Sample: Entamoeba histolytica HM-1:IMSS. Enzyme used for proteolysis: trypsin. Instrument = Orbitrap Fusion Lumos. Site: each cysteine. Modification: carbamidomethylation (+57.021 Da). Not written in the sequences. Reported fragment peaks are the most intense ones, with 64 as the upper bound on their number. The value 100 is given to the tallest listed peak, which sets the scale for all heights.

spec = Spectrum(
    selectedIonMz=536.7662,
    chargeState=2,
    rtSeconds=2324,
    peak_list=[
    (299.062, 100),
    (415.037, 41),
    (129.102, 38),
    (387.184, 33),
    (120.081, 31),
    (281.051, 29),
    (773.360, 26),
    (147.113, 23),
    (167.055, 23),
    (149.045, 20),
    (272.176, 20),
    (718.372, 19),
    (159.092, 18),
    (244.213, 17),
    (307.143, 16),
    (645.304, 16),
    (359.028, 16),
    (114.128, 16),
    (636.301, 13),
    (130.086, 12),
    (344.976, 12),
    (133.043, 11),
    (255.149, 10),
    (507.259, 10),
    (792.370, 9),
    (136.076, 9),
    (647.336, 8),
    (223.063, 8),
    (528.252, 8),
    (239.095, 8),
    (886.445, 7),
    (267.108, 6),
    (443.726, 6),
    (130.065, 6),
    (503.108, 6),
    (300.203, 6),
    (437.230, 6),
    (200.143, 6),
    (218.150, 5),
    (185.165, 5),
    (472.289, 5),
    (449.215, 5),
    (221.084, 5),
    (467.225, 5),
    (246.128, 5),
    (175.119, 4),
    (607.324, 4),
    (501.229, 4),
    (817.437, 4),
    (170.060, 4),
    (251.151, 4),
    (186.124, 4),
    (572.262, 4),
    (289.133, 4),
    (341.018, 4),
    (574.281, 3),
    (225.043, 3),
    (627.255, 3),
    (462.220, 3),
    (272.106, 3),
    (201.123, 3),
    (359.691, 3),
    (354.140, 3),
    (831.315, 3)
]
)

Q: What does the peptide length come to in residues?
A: It has 8 residues.

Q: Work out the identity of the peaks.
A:
y1-H2O 129.102
y1-NH3 130.086
Imm-C(cam) 133.043
y1 147.113
Imm-W 159.092
a2 272.176
y2-H2O 289.133
y2 307.143
internal HES 354.140
y6++ 387.184
b3 437.230
y7++ 443.726
internal LHES 467.225
y4 507.259
prec-NH3++ 528.252
y5 636.301
y6 773.360
y7 886.445

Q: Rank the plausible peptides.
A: {"WLHESICK": 0.99}

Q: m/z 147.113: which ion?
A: mz=147.113; ion=y1; description=the last residue (K), charge 1+